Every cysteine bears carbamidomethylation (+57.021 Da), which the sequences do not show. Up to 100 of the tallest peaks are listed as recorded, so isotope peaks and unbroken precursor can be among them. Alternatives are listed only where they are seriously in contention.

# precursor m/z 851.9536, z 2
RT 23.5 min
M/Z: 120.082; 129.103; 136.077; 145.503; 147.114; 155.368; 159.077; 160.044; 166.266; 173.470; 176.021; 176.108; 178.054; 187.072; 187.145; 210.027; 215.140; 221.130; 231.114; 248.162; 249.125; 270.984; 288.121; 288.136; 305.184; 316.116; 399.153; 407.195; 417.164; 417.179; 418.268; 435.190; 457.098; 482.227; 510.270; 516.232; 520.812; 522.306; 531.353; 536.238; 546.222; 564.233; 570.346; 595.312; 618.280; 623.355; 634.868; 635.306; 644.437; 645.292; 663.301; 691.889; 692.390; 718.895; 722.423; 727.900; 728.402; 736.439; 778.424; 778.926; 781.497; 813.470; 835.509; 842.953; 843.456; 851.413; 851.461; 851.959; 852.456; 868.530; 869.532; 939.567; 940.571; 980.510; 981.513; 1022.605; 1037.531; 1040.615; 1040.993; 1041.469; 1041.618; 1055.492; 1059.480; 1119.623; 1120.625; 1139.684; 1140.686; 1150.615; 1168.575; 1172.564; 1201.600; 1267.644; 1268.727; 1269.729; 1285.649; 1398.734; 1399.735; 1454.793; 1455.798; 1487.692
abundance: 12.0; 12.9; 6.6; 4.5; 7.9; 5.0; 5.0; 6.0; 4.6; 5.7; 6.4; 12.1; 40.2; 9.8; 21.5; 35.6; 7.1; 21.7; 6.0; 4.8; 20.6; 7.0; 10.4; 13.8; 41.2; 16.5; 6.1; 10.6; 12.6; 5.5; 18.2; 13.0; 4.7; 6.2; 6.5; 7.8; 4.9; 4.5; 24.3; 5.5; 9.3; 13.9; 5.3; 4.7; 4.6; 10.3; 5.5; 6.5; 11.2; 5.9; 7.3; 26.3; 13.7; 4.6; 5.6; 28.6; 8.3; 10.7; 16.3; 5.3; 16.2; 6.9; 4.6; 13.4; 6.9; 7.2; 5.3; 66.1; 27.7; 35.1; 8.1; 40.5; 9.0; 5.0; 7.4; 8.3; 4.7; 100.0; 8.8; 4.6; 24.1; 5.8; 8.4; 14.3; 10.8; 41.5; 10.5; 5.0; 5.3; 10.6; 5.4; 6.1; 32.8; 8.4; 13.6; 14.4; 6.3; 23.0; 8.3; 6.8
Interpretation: FTGEEVTASHILIGTK [0.99]
Modifications: none
Formula: C76H123N19O25
Calculated monoisotopic mass: 1701.8938 Da
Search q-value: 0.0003
Neutral mass: 1701.893 Da
Order taken from the database: G3-E4
Ions assigned: 120.08 [Imm-F], 129.10 [y1-18], 147.11 [y1], 159.08 [TG internal], 187.07 [GE internal], 221.13 [a2], 231.11 [b2-18], 248.16 [y2], 249.13 [b2], 288.12 [TGE internal], 288.14 [b3-18], 305.18 [y3], 316.12 [GEE internal], 407.20 [a4], 417.16 [TGEE internal], 417.18 [b4-18], 418.27 [y4], 435.19 [b4], 520.81 [y10^2+], 531.35 [y5], 536.24 [a5], 546.22 [b5-18], 564.23 [b5], 570.35 [y11^2+], 634.87 [y12^2+], 635.31 [a6], 644.44 [y6], 645.29 [b6-18], 663.30 [b6], 718.90 [y14-18^2+], 727.90 [y14^2+], 728.40 [y14^2+ iso1], 778.42 [y15^2+], 778.93 [y15^2+ iso1], 781.50 [y7], 842.95 [parent-18^2+], 843.46 [parent-18^2+ iso1], 851.96 [parent^2+], 852.46 [parent^2+ iso1], 868.53 [y8], 869.53 [y8 iso1], 939.57 [y9], 940.57 [y9 iso1], 1022.61 [y10-18], 1040.62 [y10], 1041.47 [b10-18], 1041.62 [y10 iso1], 1059.48 [b10], 1139.68 [y11], 1140.69 [y11 iso1], 1172.56 [b11], 1267.64 [b12-18], 1268.73 [y12], 1269.73 [y12 iso1], 1285.65 [b12], 1398.73 [b13], 1399.74 [b13 iso1], 1454.79 [y14], 1455.80 [y14 iso1]

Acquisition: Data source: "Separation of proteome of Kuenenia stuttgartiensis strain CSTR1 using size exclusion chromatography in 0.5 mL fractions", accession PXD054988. Sample organism: Candidatus Kuenenia stuttgartensis. Experimental condition: run type: fraction series; strain: CSTR1; material: cell extract; extract: size exclusion fraction F3 (0.5 mL); fraction: F3. Proteins were digested with trypsin. Spectra from Orbitrap Fusion, fragmentation method HCD.